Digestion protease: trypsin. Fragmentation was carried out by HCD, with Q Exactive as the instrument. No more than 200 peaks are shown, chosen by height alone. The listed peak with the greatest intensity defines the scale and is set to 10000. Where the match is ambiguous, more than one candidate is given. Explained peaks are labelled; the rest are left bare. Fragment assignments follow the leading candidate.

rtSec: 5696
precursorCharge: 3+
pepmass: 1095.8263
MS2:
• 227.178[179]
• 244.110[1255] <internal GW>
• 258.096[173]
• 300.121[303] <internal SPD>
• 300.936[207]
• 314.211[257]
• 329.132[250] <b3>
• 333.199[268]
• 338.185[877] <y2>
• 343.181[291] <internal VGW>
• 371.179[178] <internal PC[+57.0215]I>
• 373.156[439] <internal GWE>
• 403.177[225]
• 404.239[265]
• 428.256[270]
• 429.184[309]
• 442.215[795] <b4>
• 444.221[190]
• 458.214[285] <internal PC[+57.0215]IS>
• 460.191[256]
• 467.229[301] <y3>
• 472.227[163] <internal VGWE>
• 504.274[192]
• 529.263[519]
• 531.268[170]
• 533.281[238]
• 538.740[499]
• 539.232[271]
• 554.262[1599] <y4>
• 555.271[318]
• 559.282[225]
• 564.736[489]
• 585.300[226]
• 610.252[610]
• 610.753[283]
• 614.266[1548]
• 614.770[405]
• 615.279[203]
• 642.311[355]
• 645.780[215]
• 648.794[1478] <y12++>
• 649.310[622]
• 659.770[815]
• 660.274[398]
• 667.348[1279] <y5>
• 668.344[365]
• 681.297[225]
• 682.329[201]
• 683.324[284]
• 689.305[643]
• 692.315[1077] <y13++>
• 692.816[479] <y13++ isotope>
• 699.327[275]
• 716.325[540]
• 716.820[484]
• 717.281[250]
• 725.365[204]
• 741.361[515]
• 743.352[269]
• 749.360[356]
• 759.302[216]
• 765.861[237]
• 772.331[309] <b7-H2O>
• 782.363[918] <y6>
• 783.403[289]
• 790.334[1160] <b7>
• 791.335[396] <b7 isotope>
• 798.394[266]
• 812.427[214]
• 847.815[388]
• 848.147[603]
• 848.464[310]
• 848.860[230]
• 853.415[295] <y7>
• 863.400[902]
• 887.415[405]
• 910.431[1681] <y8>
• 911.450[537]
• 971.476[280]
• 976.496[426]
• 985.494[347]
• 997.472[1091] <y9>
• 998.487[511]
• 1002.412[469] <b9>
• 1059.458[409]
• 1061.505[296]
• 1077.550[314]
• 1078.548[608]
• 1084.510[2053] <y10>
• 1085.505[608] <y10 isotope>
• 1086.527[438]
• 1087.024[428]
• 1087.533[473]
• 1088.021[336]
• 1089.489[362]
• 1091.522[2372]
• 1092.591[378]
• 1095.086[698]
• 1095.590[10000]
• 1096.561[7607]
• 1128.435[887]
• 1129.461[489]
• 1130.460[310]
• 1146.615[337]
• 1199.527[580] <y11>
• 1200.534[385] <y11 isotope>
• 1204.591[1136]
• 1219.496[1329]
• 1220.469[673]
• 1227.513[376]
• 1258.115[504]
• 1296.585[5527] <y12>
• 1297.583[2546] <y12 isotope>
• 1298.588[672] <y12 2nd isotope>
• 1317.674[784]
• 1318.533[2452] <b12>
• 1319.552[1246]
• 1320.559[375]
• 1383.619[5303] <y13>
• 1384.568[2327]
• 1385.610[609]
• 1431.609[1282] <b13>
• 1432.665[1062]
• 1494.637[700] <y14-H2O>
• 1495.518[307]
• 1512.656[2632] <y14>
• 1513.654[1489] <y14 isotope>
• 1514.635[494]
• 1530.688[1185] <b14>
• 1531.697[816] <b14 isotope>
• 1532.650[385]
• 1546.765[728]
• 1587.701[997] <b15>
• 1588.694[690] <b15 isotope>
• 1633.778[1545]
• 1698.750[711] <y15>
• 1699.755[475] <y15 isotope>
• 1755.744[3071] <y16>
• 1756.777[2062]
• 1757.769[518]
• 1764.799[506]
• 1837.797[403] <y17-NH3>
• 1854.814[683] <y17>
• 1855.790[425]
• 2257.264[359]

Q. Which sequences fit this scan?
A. APC[+57.0215]ISC[+57.0215]TPDGC[+57.0215]VLVGWESPDSSGADISEYR - 99%

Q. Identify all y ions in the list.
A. y2, y3, y4, y5, y6, y7, y8, y9, y10, y11, y12, y13, y14, y15, y16 and y17.

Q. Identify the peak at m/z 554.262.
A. mz=554.262; ion=y4; description=the last 4 residues (SEYR), charge 1+

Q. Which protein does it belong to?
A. Fibronectin type III domain-containing protein 3B (FNDC3B, Q53EP0), residues 772 to 801.